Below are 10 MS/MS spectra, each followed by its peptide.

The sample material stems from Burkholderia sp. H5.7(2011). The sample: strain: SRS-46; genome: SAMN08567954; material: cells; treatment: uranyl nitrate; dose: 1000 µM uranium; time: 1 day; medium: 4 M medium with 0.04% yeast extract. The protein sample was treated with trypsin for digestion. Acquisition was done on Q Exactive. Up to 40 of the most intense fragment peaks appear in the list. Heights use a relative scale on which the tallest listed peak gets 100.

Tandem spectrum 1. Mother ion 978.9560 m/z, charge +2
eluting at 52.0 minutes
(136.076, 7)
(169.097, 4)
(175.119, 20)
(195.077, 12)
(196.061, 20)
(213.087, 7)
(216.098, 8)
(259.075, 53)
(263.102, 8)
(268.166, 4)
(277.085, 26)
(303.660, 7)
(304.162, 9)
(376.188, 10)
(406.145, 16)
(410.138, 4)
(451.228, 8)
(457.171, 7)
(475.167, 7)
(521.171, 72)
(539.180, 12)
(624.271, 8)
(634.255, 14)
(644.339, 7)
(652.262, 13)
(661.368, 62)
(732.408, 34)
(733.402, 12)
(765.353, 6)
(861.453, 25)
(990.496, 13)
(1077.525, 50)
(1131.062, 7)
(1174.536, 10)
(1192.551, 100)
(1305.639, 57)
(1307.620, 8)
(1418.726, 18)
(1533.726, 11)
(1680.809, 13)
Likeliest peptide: EM[Oxidation]FDLLDSEEAPLFER
Reliability: 0.99
Modified residues: oxidation on M2
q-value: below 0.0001
What each peak is: 1192.551 = y10+, 521.171 = b4-H2O+, 661.368 = y5+, 1305.639 = y11+, 259.075 = b2-H2O+, 1077.525 = y9+, 732.408 = y6+, 277.085 = b2+, 861.453 = y7+, 175.119 = y1+, 1418.726 = y12+, 406.145 = b3-H2O+, 634.255 = b5-H2O+, 990.496 = y8+, 652.262 = b5+, 1680.809 = y14+, 539.180 = b4+, 1533.726 = y13+, 1174.536 = y10-H2O+, 376.188 = FDL internal, 304.162 = y2+, 624.271 = a5+, 451.228 = y3+, 263.102 = FD internal, 213.087 = b2-CH4SO+, 644.339 = y5-NH3+, 765.353 = b6+, 410.138 = M[Oxidation]FD internal, 169.097 = AP internal

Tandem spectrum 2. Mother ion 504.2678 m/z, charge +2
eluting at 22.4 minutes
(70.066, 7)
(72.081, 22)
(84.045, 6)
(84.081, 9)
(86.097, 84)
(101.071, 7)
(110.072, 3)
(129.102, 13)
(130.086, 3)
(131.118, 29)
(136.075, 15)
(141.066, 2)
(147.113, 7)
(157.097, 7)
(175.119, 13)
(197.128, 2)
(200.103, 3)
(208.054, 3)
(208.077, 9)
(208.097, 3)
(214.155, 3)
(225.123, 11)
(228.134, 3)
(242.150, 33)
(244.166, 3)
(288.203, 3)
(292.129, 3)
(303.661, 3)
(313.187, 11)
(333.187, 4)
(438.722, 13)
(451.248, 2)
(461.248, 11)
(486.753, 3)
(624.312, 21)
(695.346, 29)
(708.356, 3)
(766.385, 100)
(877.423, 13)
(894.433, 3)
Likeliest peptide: LQAAYQASR
Reliability: 0.99
Modified residues: none
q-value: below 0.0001
What each peak is: 766.385 = y7+, 86.097 = imm. L/I, 242.150 = b2+, 695.346 = y6+, 624.312 = y5+, 136.075 = imm. Y, 175.119 = y1+, 877.423 = y8-NH3+, 438.722 = y8-H2O++, 225.123 = b2-NH3+, 313.187 = b3+, 461.248 = y4+, 101.071 = imm. Q, 84.045 = imm. Q-NH3, 333.187 = y3+, 214.155 = a2+, 200.103 = QA internal, 894.433 = y8+, 292.129 = YQ internal

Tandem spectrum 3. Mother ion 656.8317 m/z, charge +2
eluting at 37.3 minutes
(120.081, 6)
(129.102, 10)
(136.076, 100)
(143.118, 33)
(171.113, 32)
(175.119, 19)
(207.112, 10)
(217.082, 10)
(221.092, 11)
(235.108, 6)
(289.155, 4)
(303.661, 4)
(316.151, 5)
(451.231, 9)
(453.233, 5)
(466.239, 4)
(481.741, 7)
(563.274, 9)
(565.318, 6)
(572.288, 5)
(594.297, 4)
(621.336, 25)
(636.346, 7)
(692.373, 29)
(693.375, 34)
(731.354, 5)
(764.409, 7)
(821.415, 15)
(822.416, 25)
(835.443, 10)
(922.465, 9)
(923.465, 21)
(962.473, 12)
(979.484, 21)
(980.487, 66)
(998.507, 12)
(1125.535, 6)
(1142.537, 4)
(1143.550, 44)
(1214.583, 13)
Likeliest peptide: VAYGTEAGLFER
Reliability: 0.99
Modified residues: none
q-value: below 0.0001
What each peak is: 136.076 = imm. Y, 143.118 = a2+, 171.113 = b2+, 692.373 = y6+, 621.336 = y5+, 979.484 = y9+, 175.119 = y1+, 821.415 = y7+, 221.092 = YG internal, 207.112 = AY-CO internal, 922.465 = y8+, 451.231 = y3+, 235.108 = AY internal, 120.081 = imm. F

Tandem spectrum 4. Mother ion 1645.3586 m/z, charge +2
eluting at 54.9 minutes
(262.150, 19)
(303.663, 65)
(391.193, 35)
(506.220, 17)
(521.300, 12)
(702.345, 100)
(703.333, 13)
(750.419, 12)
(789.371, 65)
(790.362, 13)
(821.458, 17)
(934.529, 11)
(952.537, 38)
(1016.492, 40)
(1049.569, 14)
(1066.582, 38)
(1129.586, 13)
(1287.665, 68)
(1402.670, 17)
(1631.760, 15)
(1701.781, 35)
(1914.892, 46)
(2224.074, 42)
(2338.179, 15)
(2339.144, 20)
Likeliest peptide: GPLGTITQAINPLVNVANNDGTLNLSPVDESR
Reliability: 0.90
Modified residues: none
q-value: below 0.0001
What each peak is: 702.345 = y6+, 1287.665 = y12+, 789.371 = y7+, 1914.892 = y18+, 1016.492 = y9+, 952.537 = b10+, 1066.582 = b11+, 391.193 = y3+, 1701.781 = y16+, 262.150 = y2+, 821.458 = b9-H2O+, 506.220 = y4+, 1402.670 = y13+, 2338.179 = y22+, 1049.569 = b11-NH3+, 1129.586 = y10+, 750.419 = b8-H2O+, 521.300 = b6-H2O+, 934.529 = b10-H2O+

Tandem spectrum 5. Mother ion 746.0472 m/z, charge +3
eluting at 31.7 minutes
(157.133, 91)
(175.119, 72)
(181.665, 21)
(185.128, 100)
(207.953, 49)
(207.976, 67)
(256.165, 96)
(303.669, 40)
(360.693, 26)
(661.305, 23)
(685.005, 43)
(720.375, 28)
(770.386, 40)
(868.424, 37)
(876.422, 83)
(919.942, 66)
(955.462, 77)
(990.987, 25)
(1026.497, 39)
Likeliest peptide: ALAAASPDQSPHRVDEPYRR
Reliability: 0.90
Modified residues: none
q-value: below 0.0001
What each peak is: 185.128 = b2+, 256.165 = b3+, 157.133 = a2+, 876.422 = y14++, 955.462 = y16++, 175.119 = y1+, 919.942 = y15++, 770.386 = y12++, 1026.497 = y18++, 720.375 = y5+, 360.693 = y5++, 990.987 = y17++

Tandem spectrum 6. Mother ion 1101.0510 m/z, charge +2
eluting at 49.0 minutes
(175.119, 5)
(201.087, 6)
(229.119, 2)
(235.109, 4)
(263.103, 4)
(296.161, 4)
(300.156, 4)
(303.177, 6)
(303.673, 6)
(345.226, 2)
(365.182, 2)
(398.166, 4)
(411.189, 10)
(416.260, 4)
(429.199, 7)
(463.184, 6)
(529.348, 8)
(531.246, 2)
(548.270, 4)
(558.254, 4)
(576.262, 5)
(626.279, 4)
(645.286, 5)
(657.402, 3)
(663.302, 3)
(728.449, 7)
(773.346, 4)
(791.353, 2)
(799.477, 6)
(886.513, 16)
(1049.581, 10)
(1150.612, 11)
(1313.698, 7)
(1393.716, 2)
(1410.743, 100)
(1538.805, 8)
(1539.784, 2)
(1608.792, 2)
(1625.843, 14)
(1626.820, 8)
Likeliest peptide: EALDFSQPYTYSAAQLIQR
Reliability: 0.99
Modified residues: none
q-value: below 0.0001
What each peak is: 1410.743 = y12+, 886.513 = y8+, 1625.843 = y14+, 1150.612 = y10+, 1049.581 = y9+, 411.189 = b4-H2O+, 1538.805 = y13+, 529.348 = y4+, 728.449 = y6+, 429.199 = b4+, 1313.698 = y11+, 303.177 = y2+, 201.087 = b2+, 799.477 = y7+, 645.286 = b6-H2O+, 576.262 = b5+, 175.119 = y1+, 296.161 = b3-H2O+, 416.260 = y3+, 263.103 = DF internal, 548.270 = a5+, 300.156 = ALD internal, 773.346 = b7-H2O+, 558.254 = b5-H2O+, 235.109 = FS internal, 657.402 = y5+, 663.302 = b6+, 791.353 = b7+, 229.119 = LD internal, 1608.792 = y14-NH3+, 1393.716 = y12-NH3+

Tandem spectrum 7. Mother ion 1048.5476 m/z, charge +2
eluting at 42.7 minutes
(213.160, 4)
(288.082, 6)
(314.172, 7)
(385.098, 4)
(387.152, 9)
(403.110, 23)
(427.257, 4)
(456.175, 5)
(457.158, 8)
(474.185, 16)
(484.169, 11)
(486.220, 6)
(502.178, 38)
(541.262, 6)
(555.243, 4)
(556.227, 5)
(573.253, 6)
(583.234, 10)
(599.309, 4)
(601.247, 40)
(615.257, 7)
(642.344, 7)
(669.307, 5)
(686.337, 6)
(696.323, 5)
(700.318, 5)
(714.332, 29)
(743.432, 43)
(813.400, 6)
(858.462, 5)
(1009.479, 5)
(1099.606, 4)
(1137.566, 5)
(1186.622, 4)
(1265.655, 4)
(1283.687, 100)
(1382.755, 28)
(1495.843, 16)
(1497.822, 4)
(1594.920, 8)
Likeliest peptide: DGDDVVIVPSLQDPEELKK
Reliability: 0.99
Modified residues: none
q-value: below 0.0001
What each peak is: 1283.687 = y11+, 743.432 = y6+, 601.247 = b6+, 502.178 = b5+, 714.332 = b7+, 1382.755 = y12+, 403.110 = b4+, 1495.843 = y13+, 474.185 = a5+, 484.169 = b5-H2O+, 583.234 = b6-H2O+, 387.152 = GDDV internal, 1594.920 = y14+, 642.344 = y11++, 314.172 = DVV internal, 541.262 = PSLQD internal, 573.253 = a6+, 813.400 = b8+, 288.082 = b3+, 686.337 = a7+, 696.323 = b7-H2O+, 858.462 = y7+, 427.257 = DVVI internal, 1099.606 = y9+, 1186.622 = y10+, 213.160 = VI internal, 385.098 = b4-H2O+

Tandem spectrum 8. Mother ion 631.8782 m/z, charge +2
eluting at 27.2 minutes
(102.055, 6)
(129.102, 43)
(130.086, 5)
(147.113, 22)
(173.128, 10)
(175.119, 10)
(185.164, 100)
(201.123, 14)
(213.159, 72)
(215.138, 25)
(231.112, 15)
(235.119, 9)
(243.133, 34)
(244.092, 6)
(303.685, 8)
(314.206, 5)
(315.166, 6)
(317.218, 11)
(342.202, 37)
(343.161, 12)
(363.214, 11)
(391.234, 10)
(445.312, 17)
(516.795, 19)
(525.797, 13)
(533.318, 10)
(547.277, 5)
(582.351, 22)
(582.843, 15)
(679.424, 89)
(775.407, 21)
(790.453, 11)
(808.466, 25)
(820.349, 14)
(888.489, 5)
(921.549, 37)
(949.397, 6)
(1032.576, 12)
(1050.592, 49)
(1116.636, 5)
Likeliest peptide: VLELEPHKGIK
Reliability: 0.99
Modified residues: none
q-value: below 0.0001
What each peak is: 185.164 = a2+, 679.424 = y6+, 213.159 = b2+, 1050.592 = y9+, 129.102 = y1-H2O+, 342.202 = b3+, 921.549 = y8+, 243.133 = LE internal, 215.138 = LE-CO internal, 808.466 = y7+, 147.113 = y1+, 516.795 = y9-H2O++, 445.312 = y4+, 525.797 = y9++, 1032.576 = y9-H2O+, 790.453 = y7-H2O+, 363.214 = PHK internal, 317.218 = y3+, 533.318 = PHKGI internal, 235.119 = PH internal, 102.055 = imm. E, 1116.636 = b10+, 314.206 = a3+, 130.086 = y1-NH3+

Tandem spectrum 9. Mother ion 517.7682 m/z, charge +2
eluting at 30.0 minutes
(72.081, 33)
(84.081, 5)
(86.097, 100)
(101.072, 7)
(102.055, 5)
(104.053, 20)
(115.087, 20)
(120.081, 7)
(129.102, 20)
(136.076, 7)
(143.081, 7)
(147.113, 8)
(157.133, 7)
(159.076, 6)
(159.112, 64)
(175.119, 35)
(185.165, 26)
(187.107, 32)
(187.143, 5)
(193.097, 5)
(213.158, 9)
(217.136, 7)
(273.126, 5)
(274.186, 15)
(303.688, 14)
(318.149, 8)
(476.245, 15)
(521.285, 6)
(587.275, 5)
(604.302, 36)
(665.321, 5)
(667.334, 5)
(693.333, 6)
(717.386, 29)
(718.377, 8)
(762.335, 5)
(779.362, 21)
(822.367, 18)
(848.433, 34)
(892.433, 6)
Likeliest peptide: SVMLQSVDR
Reliability: 0.99
Modified residues: none
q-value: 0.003
What each peak is: 86.097 = imm. L/I, 159.112 = a2+, 604.302 = y5+, 175.119 = y1+, 848.433 = y7+, 72.081 = imm. V, 187.107 = b2+, 717.386 = y6+, 104.053 = imm. M, 476.245 = y4+, 318.149 = b3+, 101.072 = imm. Q, 587.275 = y5-NH3+

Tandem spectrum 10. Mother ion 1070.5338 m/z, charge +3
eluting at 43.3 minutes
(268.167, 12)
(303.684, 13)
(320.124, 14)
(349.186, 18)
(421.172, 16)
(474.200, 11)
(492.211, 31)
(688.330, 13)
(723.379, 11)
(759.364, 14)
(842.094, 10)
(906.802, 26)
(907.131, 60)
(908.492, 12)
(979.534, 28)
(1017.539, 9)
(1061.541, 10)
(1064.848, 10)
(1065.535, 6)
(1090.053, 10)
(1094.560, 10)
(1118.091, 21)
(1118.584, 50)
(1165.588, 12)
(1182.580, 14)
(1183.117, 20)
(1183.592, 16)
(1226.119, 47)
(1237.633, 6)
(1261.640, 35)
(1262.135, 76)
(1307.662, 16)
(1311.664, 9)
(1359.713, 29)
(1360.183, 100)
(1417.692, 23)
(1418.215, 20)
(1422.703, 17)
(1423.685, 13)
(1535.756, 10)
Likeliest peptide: ATGFDPVAAEGGSASVDKIEAAADAGKSQFVSR
Reliability: 0.90
Modified residues: none
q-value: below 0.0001
What each peak is: 1262.135 = y26++ iso1, 1226.119 = y25++, 1261.640 = y26++, 492.211 = b5+, 1359.713 = y28++, 979.534 = y9+, 421.172 = TGFD internal, 1307.662 = y13+, 320.124 = GFD internal, 759.364 = b8+, 688.330 = b7+, 908.492 = y8+, 268.167 = PVA internal, 1165.588 = y11+, 723.379 = y6+, 474.200 = b5-H2O+, 1094.560 = y10+, 1064.848 = precursor-NH3+++